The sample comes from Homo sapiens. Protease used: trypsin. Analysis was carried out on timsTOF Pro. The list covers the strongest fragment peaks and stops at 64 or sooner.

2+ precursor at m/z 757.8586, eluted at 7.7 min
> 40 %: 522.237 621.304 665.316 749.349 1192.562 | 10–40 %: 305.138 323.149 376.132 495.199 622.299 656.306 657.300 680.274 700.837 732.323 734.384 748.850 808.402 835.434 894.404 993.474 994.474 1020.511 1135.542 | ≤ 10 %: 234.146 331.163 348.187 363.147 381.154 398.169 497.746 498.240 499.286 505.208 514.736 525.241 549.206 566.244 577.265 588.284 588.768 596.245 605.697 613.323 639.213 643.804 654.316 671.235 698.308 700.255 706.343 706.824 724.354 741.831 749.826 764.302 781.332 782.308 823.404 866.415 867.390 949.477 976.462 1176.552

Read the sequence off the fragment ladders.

The precursor is at m/z 757.8586, its charge is 2+, and its neutral mass is 1513.703 Da.

Take water plus a proton (19.018) as the start and read the y series from the C-terminus:
y2 234.146: +215.128 = a gap that fits K + S (order open)
y3 348.187: +114.041 = N
y4 522.237: +174.050 = C(+71.04)
y5 621.304: +99.067 = V
y6 734.384: +113.080 = L/I
y7 835.434: +101.050 = T
y8 949.477: +114.043 = N
y9 1020.511: +71.034 = A
y10 1135.542: +115.031 = D
y11 1192.562: +57.020 = G
Going from the last y ion to the whole peptide (MH+): 322.15 = a stretch of undetermined residues

b-ion series, N-terminus onward, starting at 1.007 (a proton):
b 323.149: +322.142 = a stretch of undetermined residues
b 495.199: +172.050 = a gap that fits D + G (order open)
b 680.274: +185.075 = a gap that fits A + N, or G + Q (order open)
b 781.332: +101.058 = T
b 894.404: +113.072 = L/I
b 993.474: +99.070 = V

So far the sequence reads (322.142 Da)GDANTLVC[Propionamide]N(215.128 Da), with masses in place of the unread parts. L is written for L/I.

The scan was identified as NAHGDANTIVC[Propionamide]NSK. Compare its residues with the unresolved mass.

Gap 322.142 -> NAH (322.139)
Gap 215.128 -> SK (215.127)
The peptide's calculated mass is 1513.694 Da.

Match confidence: very high, 99%
Peaks accounted for:
y2 234.15
y3 348.19
y4 522.24
y5 621.30
y6 734.38
y7 835.43
y8 949.48
y9 1020.51
y10 1135.54
y11 1192.56
y12^2 665.32
y13^2 700.84
b3 323.15
b5 495.20
b7 680.27
b8 781.33
b9 894.40
b10 993.47
y3-17 331.16
y4-17 505.21
y12-18^2 656.31
b3-18 305.14
b4-17 363.15
b6-17 549.21
b8-17 764.30
b10-17 976.46
a9 866.42
p-18^2 748.85
p-17^2 749.35
int C[Propionamide]NS 376.13
int AHGD 381.15
b10+i 994.47